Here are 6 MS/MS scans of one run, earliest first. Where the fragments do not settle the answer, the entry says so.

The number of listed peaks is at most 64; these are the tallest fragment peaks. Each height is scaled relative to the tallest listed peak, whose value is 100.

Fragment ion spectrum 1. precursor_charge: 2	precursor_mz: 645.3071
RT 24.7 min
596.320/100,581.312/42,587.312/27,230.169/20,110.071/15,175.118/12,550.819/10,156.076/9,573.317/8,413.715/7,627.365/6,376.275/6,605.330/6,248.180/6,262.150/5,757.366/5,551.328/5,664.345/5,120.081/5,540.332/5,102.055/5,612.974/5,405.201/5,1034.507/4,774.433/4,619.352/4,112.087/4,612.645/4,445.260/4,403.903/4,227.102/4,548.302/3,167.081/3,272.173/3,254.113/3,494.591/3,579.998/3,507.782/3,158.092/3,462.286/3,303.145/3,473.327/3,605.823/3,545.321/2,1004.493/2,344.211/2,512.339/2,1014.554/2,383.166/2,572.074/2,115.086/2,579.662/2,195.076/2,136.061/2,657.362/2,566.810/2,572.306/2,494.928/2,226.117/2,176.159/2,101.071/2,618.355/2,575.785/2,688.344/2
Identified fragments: y(1) +R at 175.12 | y(2) +S at 262.15 | b(2) +[+229.1629]-GG at 344.21 | b(4) +PV at 540.33 | b(5) +S at 627.37 | b(6) +F at 774.43 | y(1)-NH3 at 158.09 | a(4) at 512.34 | p-H3PO4^2 at 596.32 | Imm-R-NH3 at 112.09 | Imm-F at 120.08 | tag ion at 230.17
Possible peptides:
* [+229.1629]-GGPVSFSS[+79.9663]SR (65%)
* [+229.1629]-GGPVSFS[+79.9663]SSR (30%)
* [+229.1629]-GGPVSFSSS[+79.9663]R (5%)
Localization is not certain.

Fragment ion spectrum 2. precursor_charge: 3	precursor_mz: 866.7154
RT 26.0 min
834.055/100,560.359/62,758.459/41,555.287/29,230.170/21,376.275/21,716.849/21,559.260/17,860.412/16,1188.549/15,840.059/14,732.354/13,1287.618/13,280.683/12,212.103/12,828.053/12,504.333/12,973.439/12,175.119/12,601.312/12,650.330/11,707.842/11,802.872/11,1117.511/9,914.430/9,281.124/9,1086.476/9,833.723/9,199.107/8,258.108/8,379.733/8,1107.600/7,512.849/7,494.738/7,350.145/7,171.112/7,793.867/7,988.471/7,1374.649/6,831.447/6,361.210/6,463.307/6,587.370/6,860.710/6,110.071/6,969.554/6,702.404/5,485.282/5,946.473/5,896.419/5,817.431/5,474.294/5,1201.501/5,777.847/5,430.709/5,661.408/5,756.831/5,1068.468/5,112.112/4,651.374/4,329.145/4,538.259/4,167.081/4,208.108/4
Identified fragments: y(1) +R at 175.12 | y(5) at 555.29 | y(9) at 914.43 | y(11) +GD at 1086.48 | y(12) +D at 1201.50 | b(1) +[+229.1629]-M at 361.21 | b(2) +L at 474.29 | b(4) +VE at 702.40 | b(5) +E at 831.45 | b(6) +D at 946.47 | b(10)^2 at 756.83 | y(5)-NH3 at 538.26 | y(9)-H2O at 896.42 | y(11)-H2O at 1068.47 | y(15)-H3PO4^2 at 777.85 | b(9)-H3PO4^2 at 650.33 | b(10)-H3PO4^2 at 707.84 | b(12)-H3PO4^2 at 793.87 | b(16)-H3PO4^2 at 973.44 | p-H3PO4^3 at 834.06 | p-H2O^3 at 860.71 | tag ion at 230.17
Possible peptides:
* [+229.1629]-MLVEEDRNT[+79.9663]DGDSQGSPGPER (98%)

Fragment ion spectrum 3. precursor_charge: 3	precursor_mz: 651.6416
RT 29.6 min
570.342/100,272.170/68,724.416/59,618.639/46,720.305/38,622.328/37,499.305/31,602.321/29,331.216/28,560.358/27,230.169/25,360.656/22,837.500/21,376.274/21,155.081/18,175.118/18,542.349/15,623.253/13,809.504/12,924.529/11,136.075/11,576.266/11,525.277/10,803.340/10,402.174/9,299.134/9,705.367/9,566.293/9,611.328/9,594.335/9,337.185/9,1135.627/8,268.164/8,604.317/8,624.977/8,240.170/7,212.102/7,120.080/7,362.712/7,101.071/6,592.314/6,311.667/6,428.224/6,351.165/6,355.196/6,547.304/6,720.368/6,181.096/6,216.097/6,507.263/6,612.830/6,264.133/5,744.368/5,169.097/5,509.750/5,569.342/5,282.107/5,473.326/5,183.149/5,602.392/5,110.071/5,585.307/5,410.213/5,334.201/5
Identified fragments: y(1) +R at 175.12 | y(2) +P at 272.17 | y(5) +PSS[+79.9663] at 623.25 | y(6) +P at 720.31 | y(6)^2 at 360.66 | b(1) +[+229.1629]-T at 331.22 | b(3) +PA at 499.31 | b(4) +A at 570.34 | b(6) +PG at 724.42 | b(7) +L at 837.50 | b(8) +S at 924.53 | y(4)-H3PO4 at 428.22 | y(5)-H3PO4 at 525.28 | y(6)-H3PO4 at 622.33 | y(6)-H3PO4^2 at 311.67 | y(7)-H3PO4 at 803.34 | y(7)-H3PO4^2 at 402.17 | b(10)-H3PO4 at 1135.63 | a(4) at 542.35 | a(7) at 809.50 | internal-PG at 155.08 | internal-PA at 169.10 | internal-SQ at 216.10 | internal-PGL at 268.16 | internal-PAAP at 337.19 | internal-PGLS at 355.20 | Imm-Q at 101.07 | tag ion at 230.17
Possible peptides:
* [+229.1629]-TPAAPGLSQT[+79.9663]PPSS[+79.9663]PR (90%)
* [+229.1629]-TPAAPGLSQT[+79.9663]PPS[+79.9663]SPR (5%)
Localization is not certain.

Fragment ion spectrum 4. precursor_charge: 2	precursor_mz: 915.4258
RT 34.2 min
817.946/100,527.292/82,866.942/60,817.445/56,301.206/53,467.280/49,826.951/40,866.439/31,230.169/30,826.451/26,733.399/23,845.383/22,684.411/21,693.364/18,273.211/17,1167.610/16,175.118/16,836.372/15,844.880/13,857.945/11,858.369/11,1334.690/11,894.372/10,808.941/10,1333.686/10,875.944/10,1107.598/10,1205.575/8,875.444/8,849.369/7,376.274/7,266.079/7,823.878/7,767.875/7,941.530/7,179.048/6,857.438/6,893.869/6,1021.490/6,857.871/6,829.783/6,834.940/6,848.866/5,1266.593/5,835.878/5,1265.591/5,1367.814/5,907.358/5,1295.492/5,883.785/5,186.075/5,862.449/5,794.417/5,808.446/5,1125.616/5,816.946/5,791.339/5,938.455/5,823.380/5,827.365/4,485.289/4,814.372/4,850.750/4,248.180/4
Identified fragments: y(1) +R at 175.12 | y(5) at 527.29 | y(7) +PS[+79.9663] at 791.34 | y(11) at 1265.59 | b(1) +[+229.1629]-A at 301.21 | b(6) at 938.46 | y(7)-H3PO4 at 693.36 | y(8)-H3PO4 at 794.42 | y(11)-H3PO4 at 1167.61 | b(3)-H3PO4 at 467.28 | b(7)-H3PO4 at 941.53 | b(7)-H2O at 1021.49 | b(9)-H3PO4 at 1205.58 | a(1) at 273.21 | p-H3PO4^2 at 866.44 | tag ion at 230.17 | p-H3PO4^2 iso1 at 866.94 | y(11) iso1 at 1266.59
Possible peptides:
* [+229.1629]-APS[+79.9663]PLYTPS[+79.9663]PPASR (90%)

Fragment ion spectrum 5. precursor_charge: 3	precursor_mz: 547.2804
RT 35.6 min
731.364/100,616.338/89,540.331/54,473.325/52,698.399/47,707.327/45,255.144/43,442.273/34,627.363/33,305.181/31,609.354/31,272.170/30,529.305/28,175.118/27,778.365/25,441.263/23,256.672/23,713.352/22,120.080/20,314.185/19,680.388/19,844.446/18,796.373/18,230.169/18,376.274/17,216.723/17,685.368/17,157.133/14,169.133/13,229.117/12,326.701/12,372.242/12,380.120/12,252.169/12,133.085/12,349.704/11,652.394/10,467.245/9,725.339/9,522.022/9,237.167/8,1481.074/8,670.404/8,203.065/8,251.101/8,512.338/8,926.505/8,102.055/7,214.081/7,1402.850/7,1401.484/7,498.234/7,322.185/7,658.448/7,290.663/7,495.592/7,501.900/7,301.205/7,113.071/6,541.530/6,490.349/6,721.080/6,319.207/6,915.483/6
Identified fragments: y(1) +R at 175.12 | y(2) +P at 272.17 | y(4) +GL at 442.27 | y(5) +S at 529.31 | y(6) +S at 616.34 | y(7) +D at 731.36 | y(8) +L at 844.45 | y(9) +A at 915.48 | b(1) +[+229.1629]-A at 301.21 | b(2) +A at 372.24 | b(5) +S[+79.9663]VS at 725.34 | b(6) +A at 796.37 | y(2)-NH3 at 255.14 | y(7)-H2O at 713.35 | b(3)-H3PO4 at 441.26 | b(4)-H3PO4 at 540.33 | b(5)-H3PO4 at 627.36 | b(5)-H2O at 707.33 | b(6)-H3PO4 at 698.40 | b(6)-H2O at 778.37 | b(8)-H3PO4 at 926.51 | internal-DS at 203.07 | internal-LD at 229.12 | tag ion at 230.17
Possible peptides:
* [+229.1629]-AAS[+79.9663]VSALDSSGLPR (99%)

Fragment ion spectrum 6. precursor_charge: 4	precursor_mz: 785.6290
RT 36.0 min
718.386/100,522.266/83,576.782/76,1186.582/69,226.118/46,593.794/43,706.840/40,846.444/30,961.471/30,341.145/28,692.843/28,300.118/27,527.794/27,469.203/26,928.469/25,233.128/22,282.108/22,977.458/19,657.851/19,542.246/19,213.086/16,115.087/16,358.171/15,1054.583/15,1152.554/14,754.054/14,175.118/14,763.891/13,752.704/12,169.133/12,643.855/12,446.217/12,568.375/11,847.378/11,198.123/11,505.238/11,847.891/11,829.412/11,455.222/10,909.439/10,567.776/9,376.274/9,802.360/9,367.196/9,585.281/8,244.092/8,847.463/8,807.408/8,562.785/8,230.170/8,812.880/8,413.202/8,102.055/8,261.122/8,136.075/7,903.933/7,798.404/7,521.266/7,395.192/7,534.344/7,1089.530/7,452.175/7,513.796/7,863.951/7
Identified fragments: y(1) +R at 175.12 | y(4) +PSY at 522.27 | y(6) +PV at 718.39 | y(7) +Q at 846.44 | y(8) +D at 961.47 | y(9) +Q at 1089.53 | y(10) +P at 1186.58 | y(10)^2 at 593.79 | b(8) at 1152.55 | b(8)^2 at 576.78 | b(10)^2 +PY at 706.84 | b(12)^2 +PD at 812.88 | b(15)^2 +SLE at 977.46 | y(4)-NH3 at 505.24 | y(7)-NH3 at 829.41 | y(10)-NH3^2 at 585.28 | b(3)-H2O at 568.38 | b(6)-H2O at 909.44 | b(6)-H2O^2 at 455.22 | b(8)-H3PO4 at 1054.58 | b(8)-H3PO4^2 at 527.79 | b(8)-H2O^2 at 567.78 | b(10)-H3PO4^2 at 657.85 | b(12)-H3PO4^2 at 763.89 | b(13)-H3PO4^2 at 807.41 | b(14)-H3PO4^2 at 863.95 | b(14)-H2O^2 at 903.93 | b(15)-H3PO4^2 at 928.47 | internal-PQ-CO at 198.12 | internal-PD at 213.09 | internal-PQ at 226.12 | internal-PY-CO at 233.13 | internal-QD at 244.09 | internal-PY at 261.12 | internal-PDS-H2O at 282.11 | internal-PDS at 300.12 | internal-PQD at 341.15 | internal-PDSL at 413.20 | internal-PQDQ at 469.20 | internal-PDSLE at 542.25 | Imm-E at 102.06 | Imm-Y at 136.08 | tag ion at 230.17
Possible peptides:
* [+229.1629]-RISSSS[+79.9663]PQPYPDSLEPQDQPVPSYR (55%)
* [+229.1629]-RIS[+79.9663]SSSPQPYPDSLEPQDQPVPSYR (15%)
* [+229.1629]-RISS[+79.9663]SSPQPYPDSLEPQDQPVPSYR (15%)
* [+229.1629]-RISSS[+79.9663]SPQPYPDSLEPQDQPVPSYR (10%)
Localization is not certain.

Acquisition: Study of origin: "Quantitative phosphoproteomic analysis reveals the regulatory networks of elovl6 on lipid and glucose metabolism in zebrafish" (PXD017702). Organism: Danio rerio. Recorded for this sample: material: liver; extract: IMAC phosphopeptide enrichment; tmt mix: wild type and elovl6 knockout livers. The digesting enzyme was trypsin. Instrument: Q Exactive Plus (fragmentation by HCD).